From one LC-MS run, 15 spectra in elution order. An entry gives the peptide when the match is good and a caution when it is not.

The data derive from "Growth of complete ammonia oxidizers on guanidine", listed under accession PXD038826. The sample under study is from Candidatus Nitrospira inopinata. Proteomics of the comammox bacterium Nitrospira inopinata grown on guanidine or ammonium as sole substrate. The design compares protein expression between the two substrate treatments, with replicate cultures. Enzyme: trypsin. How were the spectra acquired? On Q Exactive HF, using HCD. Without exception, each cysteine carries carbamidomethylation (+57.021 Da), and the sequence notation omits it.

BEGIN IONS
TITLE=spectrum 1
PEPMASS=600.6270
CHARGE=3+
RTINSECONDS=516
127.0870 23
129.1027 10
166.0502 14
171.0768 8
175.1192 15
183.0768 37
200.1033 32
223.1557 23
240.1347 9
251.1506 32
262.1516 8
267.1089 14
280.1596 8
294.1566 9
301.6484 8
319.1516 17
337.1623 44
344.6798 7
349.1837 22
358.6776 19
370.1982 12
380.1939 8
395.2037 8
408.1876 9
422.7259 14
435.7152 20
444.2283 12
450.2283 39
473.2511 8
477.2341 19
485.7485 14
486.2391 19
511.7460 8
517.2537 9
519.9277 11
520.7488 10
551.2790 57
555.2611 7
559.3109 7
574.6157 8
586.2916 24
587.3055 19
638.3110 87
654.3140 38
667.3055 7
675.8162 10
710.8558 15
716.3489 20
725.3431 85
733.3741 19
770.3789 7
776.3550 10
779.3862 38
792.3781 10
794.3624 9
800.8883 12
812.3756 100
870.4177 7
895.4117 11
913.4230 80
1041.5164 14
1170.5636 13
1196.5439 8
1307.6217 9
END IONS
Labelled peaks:
175.1192	y1
262.1516	y2
349.1837	y3
450.2283	y4
551.2790	y5
638.3110	y6
725.3431	y7
812.3756	y8
913.4230	y9
800.8883	y14(2+)
200.1033	b2
337.1623	b3
587.3055	b5
294.1566	b5(2+)
716.3489	b6
358.6776	b6(2+)
444.2283	b7(2+)
794.3624	y8-18
895.4117	y9-18
1196.5439	y11-17
792.3781	y14-17(2+)
183.0768	b2-17
319.1516	b3-18
870.4177	b7-17
435.7152	b7-17(2+)
485.7485	b8-18(2+)
486.2391	b8-17(2+)
667.3055	b12-17(2+)
559.3109	a5
223.1557	internal-HI-28
251.1506	internal-HI
267.1089	internal-HE
380.1939	internal-IHE
517.2537	internal-HIHE
Candidate: AQHIHEK[Carbamyl]TSSSTTSSR
Match confidence: probable
Cleavages seen: 13 of 15; Taxon: Candidatus Nitrospira; Order taken from the database: A1-Q2, I4-H5

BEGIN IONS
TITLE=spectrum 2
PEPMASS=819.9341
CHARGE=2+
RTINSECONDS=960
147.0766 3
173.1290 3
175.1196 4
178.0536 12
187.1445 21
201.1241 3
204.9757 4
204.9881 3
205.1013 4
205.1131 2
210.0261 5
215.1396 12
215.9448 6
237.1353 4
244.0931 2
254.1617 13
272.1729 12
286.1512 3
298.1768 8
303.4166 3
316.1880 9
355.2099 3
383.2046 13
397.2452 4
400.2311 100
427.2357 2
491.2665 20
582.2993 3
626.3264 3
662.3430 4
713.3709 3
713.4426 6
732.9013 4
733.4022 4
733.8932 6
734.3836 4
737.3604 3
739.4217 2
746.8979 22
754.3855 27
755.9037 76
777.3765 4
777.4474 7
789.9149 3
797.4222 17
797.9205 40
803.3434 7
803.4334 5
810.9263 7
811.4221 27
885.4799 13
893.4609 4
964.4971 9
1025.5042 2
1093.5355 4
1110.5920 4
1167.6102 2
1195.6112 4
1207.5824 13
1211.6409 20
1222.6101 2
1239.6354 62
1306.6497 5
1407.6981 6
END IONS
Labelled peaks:
147.0766	y1
400.2311	y3
754.3855	y6
491.2665	y8(2+)
662.3430	y11(2+)
215.1396	b2
316.1880	b3
885.4799	b8
1110.5920	b10
1239.6354	b11
746.8979	b13(2+)
286.1512	y2-17
383.2046	y3-17
737.3604	y6-17
893.4609	y7-17
964.4971	y8-17
1093.5355	y9-17
1207.5824	y10-17
1306.6497	y11-17
1407.6981	y12-17
298.1768	b3-18
397.2452	b4-18
1222.6101	b11-17
187.1445	a2
1211.6409	a11
810.9263	p-18(2+)
811.4221	p-17(2+)
173.1290	internal-TV-28
201.1241	internal-TV
244.0931	internal-NE
254.1617	internal-RP
Candidate: TLTVNEARPQEPRQ
Match confidence: secure
Cleavages seen: 7 of 13; Taxon: Candidatus Nitrospira; Order taken from the database: T1-L2, V4-E6, A7-R8, P9-Q10, P12-R13

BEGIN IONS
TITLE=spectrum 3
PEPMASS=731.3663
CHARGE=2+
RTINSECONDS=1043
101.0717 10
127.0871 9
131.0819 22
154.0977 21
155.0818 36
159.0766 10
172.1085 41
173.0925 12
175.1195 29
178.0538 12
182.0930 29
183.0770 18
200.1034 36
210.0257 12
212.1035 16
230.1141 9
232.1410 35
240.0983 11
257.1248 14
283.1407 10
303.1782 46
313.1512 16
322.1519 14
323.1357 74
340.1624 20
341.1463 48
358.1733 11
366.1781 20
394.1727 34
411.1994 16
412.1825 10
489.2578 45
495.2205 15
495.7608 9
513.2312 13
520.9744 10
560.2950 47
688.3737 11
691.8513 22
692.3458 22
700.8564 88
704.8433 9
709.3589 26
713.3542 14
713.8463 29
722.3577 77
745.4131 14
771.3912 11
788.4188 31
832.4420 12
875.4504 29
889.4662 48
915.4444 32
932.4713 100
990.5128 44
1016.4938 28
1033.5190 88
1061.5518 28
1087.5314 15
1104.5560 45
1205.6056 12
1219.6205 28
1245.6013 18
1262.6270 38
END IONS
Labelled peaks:
175.1195	y1
232.1410	y2
303.1782	y3
489.2578	y4
560.2950	y5
788.4188	y7
875.4504	y8
932.4713	y9
1033.5190	y10
1104.5560	y11
1205.6056	y12
1262.6270	y13
200.1034	b2
257.1248	b3
358.1733	b4
771.3912	y7-17
915.4444	y9-17
1016.4938	y10-17
1087.5314	y11-17
1245.6013	y13-17
182.0930	b2-18
183.0770	b2-17
240.0983	b3-17
340.1624	b4-18
341.1463	b4-17
411.1994	b5-18
412.1825	b5-17
513.2312	b6-17
101.0717	a1
172.1085	a2
722.3577	p-18(2+)
131.0819	internal-GT-28
155.0818	internal-TA-18
159.0766	internal-GT
173.0925	internal-TA
212.1035	internal-AGT-18
230.1141	internal-AGT
Candidate: QAGTATGSGK[Carbamyl]AWAGR
Match confidence: probable
Cleavages seen: 12 of 14; Taxon: Candidatus Nitrospira; Order taken from the database: Q1-A2, G9-K10

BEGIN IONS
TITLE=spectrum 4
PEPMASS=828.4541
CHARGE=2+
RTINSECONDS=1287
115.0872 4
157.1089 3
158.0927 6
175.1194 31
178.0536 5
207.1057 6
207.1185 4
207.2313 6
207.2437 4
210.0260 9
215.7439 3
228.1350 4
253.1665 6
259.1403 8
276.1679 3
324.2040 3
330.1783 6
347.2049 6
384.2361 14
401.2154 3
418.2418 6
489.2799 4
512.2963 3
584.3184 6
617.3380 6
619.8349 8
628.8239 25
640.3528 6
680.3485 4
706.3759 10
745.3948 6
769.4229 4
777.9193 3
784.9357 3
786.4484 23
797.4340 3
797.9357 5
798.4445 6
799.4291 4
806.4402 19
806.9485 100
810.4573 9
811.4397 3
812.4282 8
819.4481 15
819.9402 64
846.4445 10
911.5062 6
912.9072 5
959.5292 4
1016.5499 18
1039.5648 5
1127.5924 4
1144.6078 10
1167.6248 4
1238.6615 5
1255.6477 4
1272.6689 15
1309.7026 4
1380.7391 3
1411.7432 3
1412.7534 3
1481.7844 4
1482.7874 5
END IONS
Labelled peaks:
175.1194	y1
276.1679	y2
347.2049	y3
418.2418	y4
489.2799	y5
617.3380	y6
745.3948	y7
846.4445	y8
959.5292	y9
1016.5499	y10
1144.6078	y11
1272.6689	y12
228.1350	b2
384.2361	b3
512.2963	b4
640.3528	b5
810.4573	b7
911.5062	b8
1039.5648	b9
1167.6248	b10
584.3184	b10(2+)
1238.6615	b11
619.8349	b11(2+)
1309.7026	b12
1380.7391	b13
1481.7844	b14
157.1089	y1-18
158.0927	y1-17
259.1403	y2-17
330.1783	y3-17
401.2154	y4-17
1127.5924	y11-17
1255.6477	y12-17
1411.7432	y13-17
706.3759	y13-17(2+)
680.3485	b6-17
819.4481	p-18(2+)
819.9402	p-17(2+)
1412.7534	y13-17 M+1
1482.7874	b14 M+1
Candidate: [Carbamyl]-AIRQQGLTQQAAATR
Match confidence: favoured

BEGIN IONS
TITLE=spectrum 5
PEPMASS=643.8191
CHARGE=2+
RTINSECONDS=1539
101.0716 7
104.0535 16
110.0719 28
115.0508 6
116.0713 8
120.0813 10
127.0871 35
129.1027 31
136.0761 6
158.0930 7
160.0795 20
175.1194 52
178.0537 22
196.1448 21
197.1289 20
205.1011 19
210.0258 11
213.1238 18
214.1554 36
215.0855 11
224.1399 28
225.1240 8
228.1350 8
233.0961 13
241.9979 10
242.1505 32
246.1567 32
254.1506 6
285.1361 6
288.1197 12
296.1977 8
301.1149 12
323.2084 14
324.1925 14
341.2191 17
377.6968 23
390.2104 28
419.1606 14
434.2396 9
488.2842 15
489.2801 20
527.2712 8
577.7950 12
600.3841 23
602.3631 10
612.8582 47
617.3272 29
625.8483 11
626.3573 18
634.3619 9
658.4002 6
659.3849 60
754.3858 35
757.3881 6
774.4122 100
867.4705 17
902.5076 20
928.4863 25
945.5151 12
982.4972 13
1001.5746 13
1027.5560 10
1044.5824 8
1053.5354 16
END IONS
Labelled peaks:
175.1194	y1
246.1567	y2
488.2842	y4
617.3272	y5
754.3858	y6
377.6968	y6(2+)
867.4705	y7
434.2396	y7(2+)
982.4972	y8
1053.5354	y9
527.2712	y9(2+)
577.7950	y10(2+)
233.0961	b2
419.1606	b4
158.0930	y1-17
215.0855	b2-18
205.1011	a2
288.1197	internal-TAD
104.0535	imm M
110.0719	imm H
Candidate: MTADLHELEAR with an M+1 precursor
Match confidence: secure
Cleavages seen: 9 of 10; Taxon: Candidatus Nitrospira; Order taken from the database: L8-E9

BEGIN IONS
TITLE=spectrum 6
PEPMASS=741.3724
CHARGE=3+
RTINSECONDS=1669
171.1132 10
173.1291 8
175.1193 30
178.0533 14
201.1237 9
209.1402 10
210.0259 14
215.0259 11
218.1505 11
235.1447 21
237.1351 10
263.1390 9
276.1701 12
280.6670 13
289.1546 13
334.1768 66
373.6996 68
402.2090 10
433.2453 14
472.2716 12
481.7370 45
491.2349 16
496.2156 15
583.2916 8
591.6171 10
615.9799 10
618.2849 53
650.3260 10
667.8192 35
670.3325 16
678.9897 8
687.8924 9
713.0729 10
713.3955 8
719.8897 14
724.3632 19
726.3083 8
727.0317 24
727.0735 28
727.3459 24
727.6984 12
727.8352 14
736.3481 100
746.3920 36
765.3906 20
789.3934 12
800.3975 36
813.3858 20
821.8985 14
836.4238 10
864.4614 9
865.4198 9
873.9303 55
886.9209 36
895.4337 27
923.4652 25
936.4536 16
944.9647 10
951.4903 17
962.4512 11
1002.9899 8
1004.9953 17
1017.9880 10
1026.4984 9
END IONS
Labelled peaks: none
Candidate: none found

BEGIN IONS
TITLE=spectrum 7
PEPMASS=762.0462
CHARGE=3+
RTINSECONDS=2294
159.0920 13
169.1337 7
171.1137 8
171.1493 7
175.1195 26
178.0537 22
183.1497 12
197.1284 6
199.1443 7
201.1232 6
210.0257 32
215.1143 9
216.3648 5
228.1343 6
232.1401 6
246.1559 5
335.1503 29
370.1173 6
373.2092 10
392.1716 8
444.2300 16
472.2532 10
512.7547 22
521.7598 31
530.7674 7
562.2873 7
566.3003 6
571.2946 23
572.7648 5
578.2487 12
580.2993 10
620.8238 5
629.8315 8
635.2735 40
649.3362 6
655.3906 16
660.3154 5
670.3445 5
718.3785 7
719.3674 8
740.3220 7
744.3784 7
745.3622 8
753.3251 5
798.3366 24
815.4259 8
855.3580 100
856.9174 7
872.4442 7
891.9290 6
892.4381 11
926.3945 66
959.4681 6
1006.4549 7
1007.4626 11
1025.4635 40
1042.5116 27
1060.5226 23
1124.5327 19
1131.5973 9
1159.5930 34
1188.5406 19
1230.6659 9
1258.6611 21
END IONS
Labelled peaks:
175.1195	y1
232.1401	y2
392.1716	y3
578.2487	y4
635.2735	y5
798.3366	y6
855.3580	y7
926.3945	y8
1025.4635	y9
1124.5327	y10
655.3906	b6
815.4259	b7
872.4442	b8
959.4681	b9
1060.5226	b10
530.7674	b10(2+)
1159.5930	b11
580.2993	b11(2+)
1258.6611	b12
629.8315	b12(2+)
215.1143	y2-17
1042.5116	b10-18
521.7598	b10-18(2+)
571.2946	b11-18(2+)
620.8238	b12-18(2+)
1131.5973	a11
1230.6659	a12
171.1137	internal-VA
171.1493	internal-VV-28
199.1443	internal-VV
201.1232	internal-TV
228.1343	internal-VAG
159.0920	imm W
Candidate: ATNRLVCGSTVVVAGYGWCGR with an M+1 precursor
Match confidence: secure
Cleavages seen: 15 of 20; Taxon: Candidatus Nitrospira; Order taken from the database: A1-V6

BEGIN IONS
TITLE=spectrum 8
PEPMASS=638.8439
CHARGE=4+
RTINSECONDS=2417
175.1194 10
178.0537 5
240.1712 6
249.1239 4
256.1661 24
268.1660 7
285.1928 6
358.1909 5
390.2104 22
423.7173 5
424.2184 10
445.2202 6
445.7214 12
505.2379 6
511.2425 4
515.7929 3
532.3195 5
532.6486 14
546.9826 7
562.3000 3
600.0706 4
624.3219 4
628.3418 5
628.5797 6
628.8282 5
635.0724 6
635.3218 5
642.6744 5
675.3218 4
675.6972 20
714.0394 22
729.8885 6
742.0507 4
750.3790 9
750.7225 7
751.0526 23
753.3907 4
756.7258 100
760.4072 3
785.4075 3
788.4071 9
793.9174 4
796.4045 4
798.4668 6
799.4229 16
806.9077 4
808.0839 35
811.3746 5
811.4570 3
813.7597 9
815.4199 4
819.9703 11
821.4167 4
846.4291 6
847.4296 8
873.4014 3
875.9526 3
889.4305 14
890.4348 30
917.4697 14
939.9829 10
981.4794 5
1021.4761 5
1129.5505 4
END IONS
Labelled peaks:
175.1194	y1
390.2104	y3
505.2379	y4
358.1909	y6(2+)
917.4697	y8
1129.5505	y10
642.6744	y16(3+)
675.6972	y17(3+)
714.0394	y18(3+)
756.7258	y19(3+)
799.4229	y20(3+)
285.1928	b2
268.1660	b2-17
Candidate: [Carbamyl]-LKQDVLERLERPDTTPLDSQR
Match confidence: uncertain
Next best: LK[Carbamyl]QDVLERLERPDTTPLDSQR (uncertain)
The site of the modification is ambiguous.
Taxon: Candidatus Nitrospira

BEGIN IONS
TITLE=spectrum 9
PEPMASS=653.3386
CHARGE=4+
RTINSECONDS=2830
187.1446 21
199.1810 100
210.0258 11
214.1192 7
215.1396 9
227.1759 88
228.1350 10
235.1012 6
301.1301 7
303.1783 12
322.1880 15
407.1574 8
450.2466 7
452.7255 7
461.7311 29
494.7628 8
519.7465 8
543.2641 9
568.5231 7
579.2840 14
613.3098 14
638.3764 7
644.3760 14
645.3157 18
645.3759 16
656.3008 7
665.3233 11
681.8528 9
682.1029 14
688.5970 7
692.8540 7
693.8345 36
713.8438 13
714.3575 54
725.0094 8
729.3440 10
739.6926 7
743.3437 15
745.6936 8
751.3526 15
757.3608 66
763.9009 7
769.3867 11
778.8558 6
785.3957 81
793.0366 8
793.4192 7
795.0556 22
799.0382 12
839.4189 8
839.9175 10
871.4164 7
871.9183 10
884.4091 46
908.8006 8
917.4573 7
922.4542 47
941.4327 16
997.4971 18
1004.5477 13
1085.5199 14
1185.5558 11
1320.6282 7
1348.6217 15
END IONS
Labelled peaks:
322.1880	y2
450.2466	y4
613.3098	y5
714.3575	y6
785.3957	y7
922.4542	y8
461.7311	y8(2+)
1085.5199	y9
543.2641	y9(2+)
665.3233	y11(2+)
693.8345	y12(2+)
751.3526	y13(2+)
725.0094	y19(3+)
757.3608	y20(3+)
795.0556	y21(3+)
227.1759	b2
452.7255	y8-18(2+)
199.1810	a2
301.1301	internal-YH
656.3008	internal-PSERGE
Candidate: LLLPSERGELN[Deamidated]GPFYHATYAGFR with an M+1 precursor
Match confidence: probable
Cleavages seen: 13 of 22; Taxon: Candidatus Nitrospira; Order taken from the database: S5-L10, P13-F14, A20-G21, F22-R23

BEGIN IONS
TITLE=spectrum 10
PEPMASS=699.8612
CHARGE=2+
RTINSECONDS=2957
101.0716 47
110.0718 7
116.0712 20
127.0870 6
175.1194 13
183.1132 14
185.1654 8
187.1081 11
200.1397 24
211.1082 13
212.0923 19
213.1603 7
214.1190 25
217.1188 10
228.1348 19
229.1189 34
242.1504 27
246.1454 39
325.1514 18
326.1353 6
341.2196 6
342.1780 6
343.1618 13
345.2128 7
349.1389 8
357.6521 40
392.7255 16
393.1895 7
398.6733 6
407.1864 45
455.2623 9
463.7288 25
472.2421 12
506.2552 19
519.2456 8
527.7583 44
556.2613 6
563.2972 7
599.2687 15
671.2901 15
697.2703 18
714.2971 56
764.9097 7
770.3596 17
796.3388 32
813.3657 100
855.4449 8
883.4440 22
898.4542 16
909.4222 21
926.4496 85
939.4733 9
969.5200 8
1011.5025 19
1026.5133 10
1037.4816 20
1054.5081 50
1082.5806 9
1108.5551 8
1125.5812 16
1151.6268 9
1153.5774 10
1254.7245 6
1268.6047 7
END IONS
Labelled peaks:
246.1454	y2
345.2128	y3
599.2687	b4
714.2971	b5
357.6521	b5(2+)
813.3657	b6
407.1864	b6(2+)
926.4496	b7
463.7288	b7(2+)
1054.5081	b8
527.7583	b8(2+)
1153.5774	b9
228.1348	y2-18
229.1189	y2-17
455.2623	y4-18
898.4542	y8-17
697.2703	b5-17
349.1389	b5-17(2+)
796.3388	b6-17
398.6733	b6-17(2+)
909.4222	b7-17
1037.4816	b8-17
519.2456	b8-17(2+)
1026.5133	a8
1125.5812	a9
185.1654	internal-VI-28
213.1603	internal-VI
214.1190	internal-VN
242.1504	internal-IQ
341.2196	internal-VIQ
342.1780	internal-QVN
101.0716	imm Q
110.0718	imm H
Candidate: [Carbamyl]-HRFDDVIQVNL
Match confidence: favoured

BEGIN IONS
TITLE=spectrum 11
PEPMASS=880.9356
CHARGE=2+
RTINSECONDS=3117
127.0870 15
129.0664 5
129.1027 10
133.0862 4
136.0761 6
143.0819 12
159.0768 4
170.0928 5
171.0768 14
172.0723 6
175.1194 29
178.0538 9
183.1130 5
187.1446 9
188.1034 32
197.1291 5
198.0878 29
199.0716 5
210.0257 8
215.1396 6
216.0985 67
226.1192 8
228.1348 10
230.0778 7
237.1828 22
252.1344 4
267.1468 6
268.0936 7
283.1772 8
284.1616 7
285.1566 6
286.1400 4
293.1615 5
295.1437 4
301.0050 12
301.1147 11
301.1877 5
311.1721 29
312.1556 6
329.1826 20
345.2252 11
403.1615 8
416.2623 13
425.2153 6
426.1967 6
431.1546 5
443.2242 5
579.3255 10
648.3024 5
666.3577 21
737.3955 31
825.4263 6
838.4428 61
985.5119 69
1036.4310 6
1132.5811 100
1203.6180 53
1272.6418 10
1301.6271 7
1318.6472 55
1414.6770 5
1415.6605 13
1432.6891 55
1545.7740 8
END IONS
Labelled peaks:
175.1194	y1
345.2252	y3
416.2623	y4
579.3255	y5
666.3577	y6
737.3955	y7
838.4428	y8
985.5119	y9
1132.5811	y10
1203.6180	y11
1318.6472	y12
1432.6891	y13
1545.7740	y14
216.0985	b2
329.1826	b3
443.2242	b4
1301.6271	y12-17
1414.6770	y13-18
1415.6605	y13-17
198.0878	b2-18
199.0716	b2-17
311.1721	b3-18
312.1556	b3-17
425.2153	b4-18
426.1967	b4-17
188.1034	a2
301.1877	a3
129.0664	internal-AG
159.0768	internal-AS
187.1446	internal-TL-28
197.1291	internal-TL-18
215.1396	internal-TL
228.1348	internal-LN
230.0778	internal-NN[Deamidated]
295.1437	internal-FF
301.1147	internal-NN[Deamidated]A
136.0761	imm Y
Candidate: NTLNN[Deamidated]AFFTASYAGLR
Match confidence: secure
Cleavages seen: 13 of 15; Taxon: Candidatus Nitrospira; Order taken from the database: N1-T2, G14-L15

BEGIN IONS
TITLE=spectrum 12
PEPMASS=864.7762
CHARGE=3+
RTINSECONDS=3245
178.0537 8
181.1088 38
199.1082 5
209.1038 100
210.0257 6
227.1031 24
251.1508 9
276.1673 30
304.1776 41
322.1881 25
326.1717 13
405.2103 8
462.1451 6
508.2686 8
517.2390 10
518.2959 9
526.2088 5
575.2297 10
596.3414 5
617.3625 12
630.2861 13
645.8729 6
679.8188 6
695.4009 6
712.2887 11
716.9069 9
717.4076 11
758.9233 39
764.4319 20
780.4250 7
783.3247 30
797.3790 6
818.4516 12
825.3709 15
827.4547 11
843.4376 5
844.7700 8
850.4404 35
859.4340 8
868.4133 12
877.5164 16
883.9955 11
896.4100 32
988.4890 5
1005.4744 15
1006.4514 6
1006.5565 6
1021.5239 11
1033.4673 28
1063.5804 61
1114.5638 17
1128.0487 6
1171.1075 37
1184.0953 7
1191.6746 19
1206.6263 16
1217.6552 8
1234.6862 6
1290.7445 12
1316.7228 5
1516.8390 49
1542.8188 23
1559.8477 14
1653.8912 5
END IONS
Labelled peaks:
276.1673	y2
405.2103	y3
518.2959	y4
617.3625	y5
764.4319	y6
877.5164	y7
1006.5565	y8
1063.5804	y9
1234.6862	y10
1559.8477	y13
780.4250	y13(2+)
209.1038	b2
322.1881	b3
508.2686	b4
783.3247	b6
896.4100	b7
1033.4673	b8
517.2390	b8(2+)
630.2861	b10(2+)
679.8188	b11(2+)
988.4890	b16(2+)
1217.6552	y10-17
1316.7228	y11-17
1542.8188	y13-17
1184.0953	y19-17(2+)
304.1776	b3-18
181.1088	a2
868.4133	a7
1005.4744	a8
199.1082	internal-PE-28
227.1031	internal-PE
251.1508	internal-IH
326.1717	internal-PEV
462.1451	internal-WCD
526.2088	internal-CDIH
575.2297	internal-LWCD
Candidate: HALWCDIHPEVK[Carbamyl]GELFVIETR
Match confidence: probable
Cleavages seen: 16 of 20; Taxon: Candidatus Nitrospira; Order taken from the database: H1-A2, C5-D6, P9-E10, T20-R21

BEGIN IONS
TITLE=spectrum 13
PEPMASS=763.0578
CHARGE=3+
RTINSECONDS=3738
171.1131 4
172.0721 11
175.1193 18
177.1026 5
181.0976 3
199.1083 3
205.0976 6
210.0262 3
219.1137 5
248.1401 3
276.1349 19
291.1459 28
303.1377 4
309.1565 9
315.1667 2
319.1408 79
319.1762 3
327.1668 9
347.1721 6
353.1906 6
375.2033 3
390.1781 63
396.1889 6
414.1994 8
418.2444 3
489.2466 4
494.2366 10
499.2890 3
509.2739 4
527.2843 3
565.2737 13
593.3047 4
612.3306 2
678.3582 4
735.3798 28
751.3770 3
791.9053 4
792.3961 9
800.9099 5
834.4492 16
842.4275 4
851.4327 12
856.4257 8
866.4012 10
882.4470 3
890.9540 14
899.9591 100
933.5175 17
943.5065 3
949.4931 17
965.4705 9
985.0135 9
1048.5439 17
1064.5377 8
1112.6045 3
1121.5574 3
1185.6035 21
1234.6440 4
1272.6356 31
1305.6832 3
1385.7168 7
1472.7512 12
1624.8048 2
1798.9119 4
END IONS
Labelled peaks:
175.1193	y1
219.1137	y3(2+)
494.2366	y4
565.2737	y5
678.3582	y6
735.3798	y7
834.4492	y8
933.5175	y9
1048.5439	y10
1185.6035	y11
593.3047	y11(2+)
1272.6356	y12
1385.7168	y13
1472.7512	y14
800.9099	y15(2+)
851.4327	y16(2+)
1798.9119	y17
899.9591	y17(2+)
949.4931	y18(2+)
985.0135	y19(2+)
172.0721	b2
319.1408	b3
390.1781	b4
489.2466	b5
791.9053	y15-18(2+)
792.3961	y15-17(2+)
842.4275	y16-18(2+)
890.9540	y17-18(2+)
291.1459	a3
171.1131	internal-AV
177.1026	internal-GF-28
181.0976	internal-PT-18
199.1083	internal-PT
205.0976	internal-GF
276.1349	internal-GFA
309.1565	internal-PTQ-18
327.1668	internal-PTQ
375.2033	internal-GFAV
414.1994	internal-PTQS
527.2843	internal-PTQSL
Candidate: [Carbamyl]-AGFAVPTQSLSHDVVGIAGFDR
Match confidence: probable
Cleavages seen: 19 of 21; Taxon: Candidatus Nitrospira; Order taken from the database: A1-G2, F20-D21

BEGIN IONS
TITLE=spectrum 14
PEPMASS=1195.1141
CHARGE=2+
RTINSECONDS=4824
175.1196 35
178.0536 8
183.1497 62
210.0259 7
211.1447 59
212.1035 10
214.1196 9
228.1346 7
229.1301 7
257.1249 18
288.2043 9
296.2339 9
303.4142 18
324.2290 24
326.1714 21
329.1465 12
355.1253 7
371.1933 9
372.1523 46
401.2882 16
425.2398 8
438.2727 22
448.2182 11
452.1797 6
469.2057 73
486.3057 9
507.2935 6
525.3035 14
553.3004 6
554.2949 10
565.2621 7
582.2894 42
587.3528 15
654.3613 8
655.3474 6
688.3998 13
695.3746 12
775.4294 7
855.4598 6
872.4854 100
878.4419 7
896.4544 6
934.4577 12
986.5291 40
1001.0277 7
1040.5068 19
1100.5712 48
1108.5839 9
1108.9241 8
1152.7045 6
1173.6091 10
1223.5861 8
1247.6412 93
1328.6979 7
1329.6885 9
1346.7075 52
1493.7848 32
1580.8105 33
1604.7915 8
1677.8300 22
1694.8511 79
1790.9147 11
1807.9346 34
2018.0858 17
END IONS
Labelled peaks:
175.1196	y1
288.2043	y2
401.2882	y3
587.3528	y5
688.3998	y6
775.4294	y7
872.4854	y8
986.5291	y9
1100.5712	y10
1247.6412	y11
1346.7075	y12
1493.7848	y13
1580.8105	y14
1694.8511	y15
1807.9346	y16
2018.0858	y18
257.1249	b2
372.1523	b3
469.2057	b4
582.2894	b5
695.3746	b6
896.4544	b8
855.4598	y8-17
1328.6979	y12-18
1329.6885	y12-17
1677.8300	y15-17
1790.9147	y16-17
1001.0277	y18-17(2+)
355.1253	b3-17
452.1797	b4-17
565.2621	b5-17
878.4419	b8-18
229.1301	a2
554.2949	a5
183.1497	internal-PI-28
211.1447	internal-PI
212.1035	internal-NP
228.1346	internal-IN
324.2290	internal-PII
326.1714	internal-DPI
425.2398	internal-VDPI
438.2727	internal-PIIN
448.2182	internal-NSFV
525.3035	internal-PIINS
Candidate: [Carbamyl]-NVDPIINSFVFNNPSTGELLR
Match confidence: probable
Cleavages seen: 18 of 20; Taxon: Candidatus Nitrospira; Order taken from the database: N1-V2, G17-E18

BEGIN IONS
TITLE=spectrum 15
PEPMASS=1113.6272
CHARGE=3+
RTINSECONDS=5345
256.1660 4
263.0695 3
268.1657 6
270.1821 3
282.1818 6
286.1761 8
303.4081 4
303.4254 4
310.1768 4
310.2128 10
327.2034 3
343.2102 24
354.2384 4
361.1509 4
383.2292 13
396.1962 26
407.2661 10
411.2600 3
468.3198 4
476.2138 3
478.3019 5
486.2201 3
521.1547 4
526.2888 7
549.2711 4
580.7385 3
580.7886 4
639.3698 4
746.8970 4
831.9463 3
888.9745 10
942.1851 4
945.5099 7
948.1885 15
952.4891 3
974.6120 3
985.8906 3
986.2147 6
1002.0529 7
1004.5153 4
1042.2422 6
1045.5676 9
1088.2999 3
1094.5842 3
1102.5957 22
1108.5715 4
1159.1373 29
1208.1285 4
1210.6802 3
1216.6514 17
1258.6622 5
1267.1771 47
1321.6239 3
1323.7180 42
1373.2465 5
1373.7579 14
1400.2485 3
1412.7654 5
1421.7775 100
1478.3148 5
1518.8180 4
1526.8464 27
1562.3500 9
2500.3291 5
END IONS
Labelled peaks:
343.2102	y3
746.8970	y14(2+)
831.9463	y16(2+)
888.9745	y17(2+)
945.5099	y18(2+)
1002.0529	y19(2+)
1045.5676	y20(2+)
1102.5957	y21(2+)
1159.1373	y22(2+)
1216.6514	y23(2+)
1267.1771	y24(2+)
1323.7180	y25(2+)
1373.2465	y26(2+)
1421.7775	y27(2+)
1478.3148	y28(2+)
1526.8464	y29(2+)
1562.3500	y30(2+)
286.1761	b3
383.2292	b4
1208.1285	y23-17(2+)
1258.6622	y24-17(2+)
1412.7654	y27-18(2+)
268.1657	b3-18
478.3019	b5-18
270.1821	internal-AVV
282.1818	internal-IAP
310.2128	internal-LPV
327.2034	internal-VVQ
407.2661	internal-PLPV
411.2600	internal-PVIT
526.2888	internal-PVITD
639.3698	internal-PVITDL
1373.7579	y26(2+) M+1
Candidate: TIAPLPVITDLNSLLNAVVQLGGETPPRDAPR with an M+1 precursor
Match confidence: secure
Cleavages seen: 17 of 31; Taxon: Candidatus Nitrospira; Order taken from the database: T1-I2, A17-V18, V19-D29, A30-R32